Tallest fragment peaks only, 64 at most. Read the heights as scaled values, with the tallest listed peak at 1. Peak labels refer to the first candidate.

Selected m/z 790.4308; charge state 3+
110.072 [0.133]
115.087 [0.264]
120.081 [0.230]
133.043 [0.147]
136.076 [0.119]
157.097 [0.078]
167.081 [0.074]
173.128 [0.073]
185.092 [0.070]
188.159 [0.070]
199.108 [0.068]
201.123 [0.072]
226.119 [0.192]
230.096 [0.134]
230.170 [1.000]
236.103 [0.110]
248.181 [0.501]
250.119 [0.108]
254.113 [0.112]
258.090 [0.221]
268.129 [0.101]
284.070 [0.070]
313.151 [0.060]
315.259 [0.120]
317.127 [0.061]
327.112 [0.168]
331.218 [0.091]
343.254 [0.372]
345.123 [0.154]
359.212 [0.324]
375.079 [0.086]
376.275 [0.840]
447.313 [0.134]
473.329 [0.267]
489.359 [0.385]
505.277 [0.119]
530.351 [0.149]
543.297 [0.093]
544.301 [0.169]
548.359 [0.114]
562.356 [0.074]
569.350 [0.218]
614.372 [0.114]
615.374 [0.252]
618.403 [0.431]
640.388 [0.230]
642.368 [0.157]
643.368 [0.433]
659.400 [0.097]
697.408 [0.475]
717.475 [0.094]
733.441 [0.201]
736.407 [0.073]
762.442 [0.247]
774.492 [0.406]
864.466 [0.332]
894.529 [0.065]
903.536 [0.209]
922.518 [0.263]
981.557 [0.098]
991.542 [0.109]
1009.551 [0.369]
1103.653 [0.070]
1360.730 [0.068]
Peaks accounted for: 376.28 -> y_1, 489.36 -> y_2, 618.40 -> y_3, 717.48 -> y_4, 774.49 -> y_5, 903.54 -> y_6, 1103.65 -> y_8, 1360.73 -> y_10, 343.25 -> b_1, 569.35 -> b_3, 640.39 -> b_4, 697.41 -> b_5, 922.52 -> b_7, 1009.55 -> b_8, 991.54 -> b_8-H2O, 315.26 -> a_1, 894.53 -> a_7, 981.56 -> a_8, 226.12 -> AGP internal, 313.15 -> PQS internal, 327.11 -> SPC(+57.02)-H2O internal, 345.12 -> SPC(+57.02) internal, 133.04 -> imm(C(cam)), 230.17 -> tag ion
First choice: (+229.16)-LPEAGPQSPC(+57.02)SLEGVEIK(+229.16)
Estimated confidence: 99%
Modifications: a TMT 6/10/11-plex tag on the N-terminus, carbamidomethylation on C10 and a TMT 6/10/11-plex tag on K18 | Molecular formula: C98[13C]8H175N23[15N]2O33S | Backbone bonds with an ion: 13 of 17 | Measured neutral mass: 2368.271 Da | Cleavage: one end was not made by the enzyme | Residues the ladder does not order: P2-E3, P6-Q7, P9-C10, S11-L12

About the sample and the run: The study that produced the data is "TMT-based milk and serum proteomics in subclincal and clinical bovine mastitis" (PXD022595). The biological source of the sample is Bos taurus. Conditions of this sample: material: serum. Proteolysis was carried out with trypsin. Mass spectrometer used: Q Exactive.